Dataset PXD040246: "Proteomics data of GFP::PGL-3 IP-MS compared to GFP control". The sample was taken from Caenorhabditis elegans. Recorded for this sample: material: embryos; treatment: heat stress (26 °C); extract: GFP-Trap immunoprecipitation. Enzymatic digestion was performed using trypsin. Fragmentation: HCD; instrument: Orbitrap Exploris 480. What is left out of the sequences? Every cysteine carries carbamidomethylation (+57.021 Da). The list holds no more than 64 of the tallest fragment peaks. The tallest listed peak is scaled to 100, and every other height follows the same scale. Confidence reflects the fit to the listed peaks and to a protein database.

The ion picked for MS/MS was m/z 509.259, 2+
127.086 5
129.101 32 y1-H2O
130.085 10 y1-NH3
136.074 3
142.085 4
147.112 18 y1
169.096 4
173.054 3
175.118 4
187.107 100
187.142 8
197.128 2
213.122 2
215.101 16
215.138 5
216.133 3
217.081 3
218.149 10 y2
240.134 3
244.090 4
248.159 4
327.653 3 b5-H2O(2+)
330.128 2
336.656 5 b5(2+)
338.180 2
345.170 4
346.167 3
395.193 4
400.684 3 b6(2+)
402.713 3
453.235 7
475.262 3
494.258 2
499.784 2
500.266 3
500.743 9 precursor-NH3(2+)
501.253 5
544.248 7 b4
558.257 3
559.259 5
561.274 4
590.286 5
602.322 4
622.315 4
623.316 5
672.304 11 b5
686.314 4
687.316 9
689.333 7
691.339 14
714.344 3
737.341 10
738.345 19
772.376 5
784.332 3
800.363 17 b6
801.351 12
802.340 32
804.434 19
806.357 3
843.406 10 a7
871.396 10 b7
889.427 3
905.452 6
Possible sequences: {"[Gln->pyro-Glu]-QRFEQQAK": "probable"}
Molecular formula: C44H68N14O14
Monoisotopic mass: 1016.5039 Da
Matched intensity: 27%
Backbone bonds with an ion: 4 of 7
Source protein: Lysine--tRNA ligase (kars-1, Q22099)